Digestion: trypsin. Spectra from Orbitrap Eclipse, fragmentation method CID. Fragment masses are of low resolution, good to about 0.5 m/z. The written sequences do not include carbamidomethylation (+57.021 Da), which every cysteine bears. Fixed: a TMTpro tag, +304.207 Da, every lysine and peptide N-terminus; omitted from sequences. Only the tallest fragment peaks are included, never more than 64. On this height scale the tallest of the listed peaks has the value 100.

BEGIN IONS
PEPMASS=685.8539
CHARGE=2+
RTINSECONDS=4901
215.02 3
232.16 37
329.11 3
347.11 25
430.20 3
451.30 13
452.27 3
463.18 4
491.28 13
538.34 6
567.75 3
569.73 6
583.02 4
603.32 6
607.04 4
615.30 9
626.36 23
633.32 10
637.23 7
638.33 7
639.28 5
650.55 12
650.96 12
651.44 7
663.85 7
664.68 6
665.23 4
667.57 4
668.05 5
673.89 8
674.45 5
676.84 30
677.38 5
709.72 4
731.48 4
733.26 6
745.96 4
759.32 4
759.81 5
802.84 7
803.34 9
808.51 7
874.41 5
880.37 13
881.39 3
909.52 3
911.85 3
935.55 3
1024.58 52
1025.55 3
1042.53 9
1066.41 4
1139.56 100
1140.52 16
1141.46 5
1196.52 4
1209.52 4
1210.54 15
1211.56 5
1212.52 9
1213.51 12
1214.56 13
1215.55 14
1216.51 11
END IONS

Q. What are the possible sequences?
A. WFGLTDDGR
Match confidence: 0.99

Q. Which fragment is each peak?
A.
| m/z | ion |
|---|---|
| 232.16 | y2 |
| 347.11 | y3 |
| 733.26 | y7 |
| 880.37 | y8 |
| 491.28 | b1 |
| 638.33 | b2 |
| 808.51 | b4 |
| 909.52 | b5 |
| 1024.58 | b6 |
| 1139.56 | b7 |
| 1196.52 | b8 |
| 215.02 | y2-NH3 |
| 329.11 | y3-H2O |
| 676.84 | precursor-H2O²⁺ |
| 881.39 | y8+i |
| 1025.55 | b6+i |
| 1140.52 | b7+i |